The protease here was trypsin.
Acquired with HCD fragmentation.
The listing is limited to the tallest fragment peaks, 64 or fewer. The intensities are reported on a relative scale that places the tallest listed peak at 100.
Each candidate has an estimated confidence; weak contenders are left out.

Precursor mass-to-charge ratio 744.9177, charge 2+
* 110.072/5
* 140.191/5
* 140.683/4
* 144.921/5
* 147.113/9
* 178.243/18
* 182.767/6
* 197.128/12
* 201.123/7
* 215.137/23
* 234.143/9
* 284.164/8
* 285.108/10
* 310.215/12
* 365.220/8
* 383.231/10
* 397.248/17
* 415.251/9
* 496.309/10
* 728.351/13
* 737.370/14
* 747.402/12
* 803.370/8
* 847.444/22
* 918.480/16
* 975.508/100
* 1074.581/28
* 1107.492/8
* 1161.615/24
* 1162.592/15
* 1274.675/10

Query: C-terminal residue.
That is lysine (K).

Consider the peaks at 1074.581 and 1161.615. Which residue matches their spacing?
Peak-to-peak difference 87.034; matches serine (S), residue mass 87.032.

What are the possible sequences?
LTLSVGATPTSNSLK
Match confidence: high

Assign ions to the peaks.
y1 (147.113) | b2-H2O (197.128) | int(LS) (201.123) | b2 (215.137) | b3-H2O (310.215) | b4-H2O (397.248) | b4 (415.251) | b5-H2O (496.309) | y8 (847.444) | y9 (918.480) | y10 (975.508) | y11 (1074.581) | y12 (1161.615) | y13 (1274.675)

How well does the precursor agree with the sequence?
The theoretical m/z is 744.9170, which gives an error of +0.9 ppm.